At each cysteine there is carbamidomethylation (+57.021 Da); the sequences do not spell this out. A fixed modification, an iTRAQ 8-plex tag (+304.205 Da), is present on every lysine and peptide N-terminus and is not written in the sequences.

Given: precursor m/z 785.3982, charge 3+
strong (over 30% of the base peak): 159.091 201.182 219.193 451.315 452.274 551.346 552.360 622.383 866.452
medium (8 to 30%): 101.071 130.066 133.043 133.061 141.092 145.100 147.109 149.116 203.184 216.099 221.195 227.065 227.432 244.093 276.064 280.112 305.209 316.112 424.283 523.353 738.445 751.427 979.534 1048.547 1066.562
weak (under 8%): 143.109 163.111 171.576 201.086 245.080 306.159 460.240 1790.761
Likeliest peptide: FVAEDLSQDCFWTK
Estimated confidence: very high
Theoretical neutral mass: 2353.1874 Da | Precursor mass error: -6.2 ppm | Share of listed intensity explained: 69% | Bond coverage: 10 of 13 | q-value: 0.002 | Order taken from the database: Q8-F11
Peaks accounted for: 101.071 immonium Q, 133.043 immonium C(cam), 159.091 immonium W, 201.086 internal AE, 216.099 internal SQ, 244.093 internal QD, 276.064 internal DC, 305.209 tag ion, 316.112 internal AED, 424.283 a1, 451.315 y1, 452.274 b1, 523.353 a2, 551.346 b2, 552.360 y2, 622.383 b3, 738.445 y3, 751.427 b4, 866.452 b5, 979.534 b6, 1048.547 b7-H2O, 1066.562 b7

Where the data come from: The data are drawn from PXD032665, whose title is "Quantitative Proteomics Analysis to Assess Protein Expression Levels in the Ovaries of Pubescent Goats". Biological source: Capra hircus. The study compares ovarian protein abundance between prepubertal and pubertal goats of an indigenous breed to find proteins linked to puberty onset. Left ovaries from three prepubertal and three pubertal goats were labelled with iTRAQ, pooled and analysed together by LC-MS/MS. Conditions of this sample: strain: Anhui white goat; material: ovary; itraq mix: prepubertal and pubertal ovaries. Protein digestion was performed with trypsin. For these measurements the instrument was Q Exactive HF.